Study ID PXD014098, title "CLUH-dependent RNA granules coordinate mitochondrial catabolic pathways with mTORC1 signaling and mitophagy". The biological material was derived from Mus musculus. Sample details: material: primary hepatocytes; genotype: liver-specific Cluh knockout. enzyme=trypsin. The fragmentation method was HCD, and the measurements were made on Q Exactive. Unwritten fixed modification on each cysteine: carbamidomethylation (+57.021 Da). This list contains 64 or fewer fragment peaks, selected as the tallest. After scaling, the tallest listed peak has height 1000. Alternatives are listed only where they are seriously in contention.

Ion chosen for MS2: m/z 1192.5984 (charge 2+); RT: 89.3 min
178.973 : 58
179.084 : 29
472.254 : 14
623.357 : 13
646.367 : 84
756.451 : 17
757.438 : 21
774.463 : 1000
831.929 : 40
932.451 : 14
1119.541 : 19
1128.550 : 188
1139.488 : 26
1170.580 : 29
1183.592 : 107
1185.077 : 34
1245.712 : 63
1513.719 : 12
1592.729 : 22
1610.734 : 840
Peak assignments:
472.254,int DTVR
623.357,y11++
757.438,y7-NH3+
774.463,y7+
831.929,y16++
932.451,b18++
1119.541,b22++
1139.488,b12+
1183.592,precursor-H2O++
1245.712,y11+
1592.729,b16-H2O+
1610.734,b16+
Sequences that fit:
  FSTVTGESGSADTVRDPRGFAVK (tentative, 60%)
  another sequence or form (tentative, 40%)
Neutral mass: 2383.182 Da